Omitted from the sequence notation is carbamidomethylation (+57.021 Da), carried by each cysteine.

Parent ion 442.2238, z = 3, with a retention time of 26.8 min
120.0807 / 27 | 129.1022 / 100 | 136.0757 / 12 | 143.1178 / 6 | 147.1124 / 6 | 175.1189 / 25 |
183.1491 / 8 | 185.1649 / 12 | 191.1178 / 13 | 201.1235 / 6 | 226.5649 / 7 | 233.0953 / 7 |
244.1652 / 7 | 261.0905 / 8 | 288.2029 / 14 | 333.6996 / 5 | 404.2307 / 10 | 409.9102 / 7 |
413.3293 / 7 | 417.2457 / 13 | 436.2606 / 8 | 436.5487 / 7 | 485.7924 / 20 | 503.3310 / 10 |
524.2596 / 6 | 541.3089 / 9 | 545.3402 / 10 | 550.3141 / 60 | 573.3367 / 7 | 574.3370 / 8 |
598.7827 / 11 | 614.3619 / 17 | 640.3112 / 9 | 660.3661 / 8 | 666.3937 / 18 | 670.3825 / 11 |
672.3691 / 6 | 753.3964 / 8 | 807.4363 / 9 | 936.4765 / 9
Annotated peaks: immonium F 120.0807 | y1 175.1189 | y2 288.2029 | y3 417.2457 | precursor-NH3+++ 436.5487 | y8-H2O++ 524.2596 | y4 545.3402 | y9++ 598.7827 | y5 660.3661 | y6 807.4363 | y7 936.4765
Sequence: KMEEFDKELR (prob. 99%)
Formula: C57H93N15O19S; Precursor mass error: +0.2 ppm; Intensity explained: 25%; Bonds covered: 8 of 9; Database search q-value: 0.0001; Species: Fervidobacterium pennivorans; Precursor neutral mass: 1323.650 Da

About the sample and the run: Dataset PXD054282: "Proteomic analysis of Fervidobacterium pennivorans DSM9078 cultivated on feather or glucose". The origin of the sample is Fervidobacterium pennivorans DSM 9078. Recorded for this sample: strain: DSM 9078; genome: CP003260. Cleaved with trypsin. The instrument in this experiment was Orbitrap Exploris 480.